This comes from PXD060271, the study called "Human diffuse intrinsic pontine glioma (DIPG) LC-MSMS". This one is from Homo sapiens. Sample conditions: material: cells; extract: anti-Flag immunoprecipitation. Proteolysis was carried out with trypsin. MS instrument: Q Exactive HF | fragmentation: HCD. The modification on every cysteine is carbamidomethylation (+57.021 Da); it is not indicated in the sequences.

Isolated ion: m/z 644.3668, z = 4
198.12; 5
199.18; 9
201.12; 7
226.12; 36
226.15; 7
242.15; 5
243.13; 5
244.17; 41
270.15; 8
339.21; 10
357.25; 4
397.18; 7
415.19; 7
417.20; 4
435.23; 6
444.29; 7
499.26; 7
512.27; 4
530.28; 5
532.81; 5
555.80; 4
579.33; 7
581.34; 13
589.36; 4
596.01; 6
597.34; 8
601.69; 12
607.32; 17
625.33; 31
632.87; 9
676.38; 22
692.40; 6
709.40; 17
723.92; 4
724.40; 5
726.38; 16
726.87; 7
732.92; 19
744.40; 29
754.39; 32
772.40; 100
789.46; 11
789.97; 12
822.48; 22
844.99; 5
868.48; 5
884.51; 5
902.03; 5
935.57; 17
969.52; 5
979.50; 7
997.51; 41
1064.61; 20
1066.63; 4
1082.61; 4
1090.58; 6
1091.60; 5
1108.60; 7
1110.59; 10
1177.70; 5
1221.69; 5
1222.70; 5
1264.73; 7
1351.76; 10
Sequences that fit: {"EERPLFPQILSSIELLQHSLPK": "99%"}
PTMs: none
Molecular formula: C118H192N30O34
Calculated monoisotopic mass: 2573.4217 Da
Matched intensity: 86%
Cleavages seen: 17 of 21
Protein: RAF proto-oncogene serine/threonine-protein kinase (RAF1, P04049)
Location: 594-615
Neutral mass: 2573.438 Da
Order taken from the database: E1-R3, P4-L5, P21-K22
Matched peaks: 198.12 (PQ-CO internal), 201.12 (LS internal), 226.12 (PQ internal), 226.15 (y2-H2O+), 242.15 (QI internal), 243.13 (IE internal), 244.17 (y2+), 339.21 (PQI internal), 357.25 (y3+), 397.18 (b3-H2O+), 415.19 (b3+), 417.20 (SSIE internal), 435.23 (b7++), 444.29 (y4+), 499.26 (b8++), 532.81 (y9++), 555.80 (b9++), 581.34 (y5+), 589.36 (y10++), 597.34 (a5+), 601.69 (y16+++), 607.32 (b5-H2O+), 625.33 (b5+), 632.87 (y11++), 676.38 (y12++), 709.40 (y6+), 723.92 (y13-H2O++), 724.40 (y13-NH3++), 732.92 (y13++), 744.40 (a6+), 754.39 (b6-H2O+), 772.40 (b6+), 789.46 (y14++), 789.97 (y14++ isotope), 822.48 (y7+), 844.99 (y15-NH3++), 868.48 (b15-NH3++), 902.03 (y16++), 935.57 (y8+), 969.52 (a8+), 979.50 (b8-H2O+), 997.51 (b8+), 1064.61 (y9+), 1082.61 (a9+), 1110.59 (b9+), 1177.70 (y10+), 1264.73 (y11+), 1351.76 (y12+)